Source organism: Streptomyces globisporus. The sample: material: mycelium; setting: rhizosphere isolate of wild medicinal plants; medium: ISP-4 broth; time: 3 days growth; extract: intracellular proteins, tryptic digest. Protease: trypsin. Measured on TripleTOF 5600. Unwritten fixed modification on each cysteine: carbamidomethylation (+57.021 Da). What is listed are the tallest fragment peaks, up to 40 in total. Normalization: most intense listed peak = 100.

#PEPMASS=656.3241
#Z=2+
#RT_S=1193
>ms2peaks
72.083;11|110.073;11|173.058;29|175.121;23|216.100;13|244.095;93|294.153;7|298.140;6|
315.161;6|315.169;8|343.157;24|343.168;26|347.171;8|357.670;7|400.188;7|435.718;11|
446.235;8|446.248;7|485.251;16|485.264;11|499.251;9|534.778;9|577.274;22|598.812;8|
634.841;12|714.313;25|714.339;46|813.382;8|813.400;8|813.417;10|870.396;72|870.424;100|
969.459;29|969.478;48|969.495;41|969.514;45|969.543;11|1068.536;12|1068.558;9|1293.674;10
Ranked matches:
  DGAVVGVHMVGDR (confidence 0.99)
Mods: none | Molecular formula: C54H90N18O18S | Matched intensity: 58% | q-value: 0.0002 | Observed mass: 1310.634 Da
Annotation: imm(V) (72.083), imm(H) (110.073), b2 (173.058), y1 (175.121), a3 (216.100), b3 (244.095), b4 (343.157), y3 (347.171), y6++ (357.670), y8++ (435.718), y4 (446.235), y9++ (485.251), b6 (499.251), y10++ (534.778), y5 (577.274), y12++ (598.812), y6 (714.339), y7 (813.400), y8 (870.424), y9 (969.495), y10 (1068.558)